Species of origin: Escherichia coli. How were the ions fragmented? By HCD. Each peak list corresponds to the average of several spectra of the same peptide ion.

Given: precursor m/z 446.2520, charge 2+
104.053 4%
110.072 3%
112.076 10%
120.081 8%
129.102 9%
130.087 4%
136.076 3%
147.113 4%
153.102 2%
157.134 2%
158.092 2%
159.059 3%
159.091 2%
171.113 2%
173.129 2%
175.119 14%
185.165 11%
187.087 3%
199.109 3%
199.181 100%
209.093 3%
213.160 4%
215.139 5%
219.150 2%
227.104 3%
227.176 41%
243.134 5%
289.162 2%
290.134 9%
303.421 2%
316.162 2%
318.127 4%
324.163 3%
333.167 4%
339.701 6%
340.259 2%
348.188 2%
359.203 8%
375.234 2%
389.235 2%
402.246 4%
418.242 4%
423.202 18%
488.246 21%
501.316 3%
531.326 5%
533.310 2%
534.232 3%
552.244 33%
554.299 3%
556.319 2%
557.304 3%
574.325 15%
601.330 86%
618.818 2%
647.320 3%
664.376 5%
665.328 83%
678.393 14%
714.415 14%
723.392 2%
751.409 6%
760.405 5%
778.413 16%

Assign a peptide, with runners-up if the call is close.
LLLETM(+15.99)R (99%)

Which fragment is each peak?
* 175.12 = y1
* 423.20 = y3
* 552.24 = y4
* 665.33 = y5
* 333.17 = y5 2+
* 778.41 = y6
* 227.18 = b2
* 340.26 = b3
* 158.09 = y1-NH3
* 359.20 = y3-CH4SO
* 488.25 = y4-CH4SO
* 534.23 = y4-H2O
* 601.33 = y5-CH4SO
* 647.32 = y5-H2O
* 324.16 = y5-H2O 2+
* 714.42 = y6-CH4SO
* 760.41 = y6-H2O
* 199.18 = a2
* 215.14 = int(LE-CO)
* 243.13 = int(LE)
* 104.05 = imm(M)

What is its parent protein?
Glucose-6-phosphate 1-dehydrogenase (zwf, P0AC53), residues 424 to 430.

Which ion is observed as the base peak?
mz=199.181; ion=a2; description=the first 2 residues (LL), charge 1+, minus CO

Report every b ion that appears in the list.
b2 and b3.

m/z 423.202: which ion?
The peak at m/z 423.202 is y3: the last 3 residues (TMR), charge 1+.